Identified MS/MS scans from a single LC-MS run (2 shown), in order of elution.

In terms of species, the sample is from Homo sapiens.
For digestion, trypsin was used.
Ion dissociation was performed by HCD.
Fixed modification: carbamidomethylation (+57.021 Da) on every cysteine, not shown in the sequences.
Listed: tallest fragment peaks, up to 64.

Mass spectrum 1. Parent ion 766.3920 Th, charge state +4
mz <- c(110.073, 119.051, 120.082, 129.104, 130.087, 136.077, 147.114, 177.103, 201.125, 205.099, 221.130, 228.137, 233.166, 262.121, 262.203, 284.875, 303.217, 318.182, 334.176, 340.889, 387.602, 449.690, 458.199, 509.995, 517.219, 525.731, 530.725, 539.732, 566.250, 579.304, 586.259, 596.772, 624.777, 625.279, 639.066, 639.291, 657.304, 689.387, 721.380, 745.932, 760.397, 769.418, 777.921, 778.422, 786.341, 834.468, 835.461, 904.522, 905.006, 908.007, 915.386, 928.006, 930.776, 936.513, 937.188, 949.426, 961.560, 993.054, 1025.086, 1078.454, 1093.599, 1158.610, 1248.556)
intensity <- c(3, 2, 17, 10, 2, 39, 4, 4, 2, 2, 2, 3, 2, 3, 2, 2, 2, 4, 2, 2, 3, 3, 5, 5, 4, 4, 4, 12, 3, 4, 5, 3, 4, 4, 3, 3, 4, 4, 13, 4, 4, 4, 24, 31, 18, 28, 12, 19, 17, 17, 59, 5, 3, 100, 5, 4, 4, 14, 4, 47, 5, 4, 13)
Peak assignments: 110.07 [H immonium] | 120.08 [F immonium] | 129.10 [y_1-H2O] | 130.09 [y_1-NH3] | 136.08 [Y immonium] | 147.11 [y_1] | 177.10 [internal GF-CO] | 205.10 [internal GF] | 228.14 [internal LN] | 318.18 [internal LGF] | 334.18 [internal YLG] | 449.69 [b_8-NH3++] | 458.20 [b_8++] | 530.73 [b_9-H2O++] | 539.73 [b_9++] | 579.30 [y_9++] | 586.26 [b_5] | 624.78 [b_11++] | 625.28 [b_11++ M+1] | 639.29 [b_6-H2O] | 657.30 [b_6] | 689.39 [y_12-CH4SO++] | 721.38 [y_12++] | 769.42 [y_13-NH3++] | 777.92 [y_13++] | 778.42 [y_13++ M+1] | 786.34 [b_7] | 834.47 [y_14++] | 908.01 [y_15++] | 915.39 [b_8] | 928.01 [y_16-NH3++] | 936.51 [y_16++] | 993.05 [y_17++] | 1078.45 [b_9] | 1248.56 [b_11]
Likeliest peptide: GRQEDAEEYLGFILNGLHEEM[Oxidation]LNLKK, high, 90%
Error: +6.9 ppm | Matched intensity: 80% | Protein's organism: Homo sapiens

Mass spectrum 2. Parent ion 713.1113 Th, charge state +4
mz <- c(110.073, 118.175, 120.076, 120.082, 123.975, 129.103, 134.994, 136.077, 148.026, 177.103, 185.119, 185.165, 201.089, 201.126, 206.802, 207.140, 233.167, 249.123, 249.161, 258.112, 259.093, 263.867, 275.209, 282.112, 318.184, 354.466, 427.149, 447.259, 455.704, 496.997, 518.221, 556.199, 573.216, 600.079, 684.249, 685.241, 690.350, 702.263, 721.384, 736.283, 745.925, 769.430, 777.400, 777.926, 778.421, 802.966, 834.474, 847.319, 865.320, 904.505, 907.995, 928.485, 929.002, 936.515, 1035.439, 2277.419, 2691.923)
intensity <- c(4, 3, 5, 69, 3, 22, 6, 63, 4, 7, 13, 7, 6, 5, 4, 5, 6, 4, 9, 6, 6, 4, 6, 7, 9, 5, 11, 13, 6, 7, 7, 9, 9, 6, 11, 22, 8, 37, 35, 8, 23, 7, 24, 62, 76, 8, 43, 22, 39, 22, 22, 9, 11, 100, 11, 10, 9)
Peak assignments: 110.07 [H immonium] | 120.08 [F immonium] | 129.10 [y_1-H2O] | 136.08 [Y immonium] | 201.09 [internal AE] | 258.11 [b_2] | 259.09 [internal EE] | 275.21 [y_2] | 318.18 [internal LGF] | 427.15 [b_4-NH3] | 556.20 [b_5-NH3] | 573.22 [b_5] | 684.25 [b_6-H2O] | 685.24 [b_6-NH3] | 702.26 [b_6] | 721.38 [y_12++] | 745.93 [y_13-CH4SO++] | 777.93 [y_13++] | 834.47 [y_14++] | 847.32 [b_7-H2O] | 865.32 [b_7] | 908.00 [y_15++] | 936.52 [y_16++] | 1035.44 [b_9]
Likeliest peptide: QEDAEEYLGFILNGLHEEM[Oxidation]LNLKK, high, 90%
Error: +7.3 ppm | Matched intensity: 66% | Protein's organism: Homo sapiens